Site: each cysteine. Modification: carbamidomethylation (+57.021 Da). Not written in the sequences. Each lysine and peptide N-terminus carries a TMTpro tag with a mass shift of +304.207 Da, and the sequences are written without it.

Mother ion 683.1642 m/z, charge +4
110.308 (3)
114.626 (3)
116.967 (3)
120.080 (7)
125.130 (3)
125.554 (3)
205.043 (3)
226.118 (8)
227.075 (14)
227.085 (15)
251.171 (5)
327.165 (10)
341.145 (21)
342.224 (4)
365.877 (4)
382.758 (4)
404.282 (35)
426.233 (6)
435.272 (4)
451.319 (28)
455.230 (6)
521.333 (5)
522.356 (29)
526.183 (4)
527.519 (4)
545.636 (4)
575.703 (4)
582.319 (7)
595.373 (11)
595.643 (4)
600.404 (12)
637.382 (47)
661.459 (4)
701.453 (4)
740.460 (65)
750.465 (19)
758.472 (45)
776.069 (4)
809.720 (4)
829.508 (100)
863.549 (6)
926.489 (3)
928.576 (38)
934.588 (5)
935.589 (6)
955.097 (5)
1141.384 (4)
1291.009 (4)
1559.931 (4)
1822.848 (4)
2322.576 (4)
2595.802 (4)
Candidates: {"VPVTGAVIVTTPQDIALIDAK": "50%", "VPVTGAVIVTTPQDIALLDAK": "50%"}
Leucine and isoleucine cannot be told apart here.
Precursor neutral mass: 2728.628 Da
Matched peaks (first sequence): 226.118: internal PQ | 327.165: internal TPQ | 341.145: internal PQD | 404.282: b1 | 426.233: internal PVTGA | 451.319: y1 | 522.356: y2 | 600.404: b3 | 637.382: y3 | 701.453: b4 | 740.460: b5-H2O | 750.465: y4 | 758.472: b5 | 829.508: b6 | 863.549: y5 | 928.576: b7 | 934.588: y6

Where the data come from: The digesting enzyme was trypsin. Mass spectrometer: Orbitrap Exploris 480. Processing: isotope clusters collapsed and converted to charge 1; other peaks left as measured.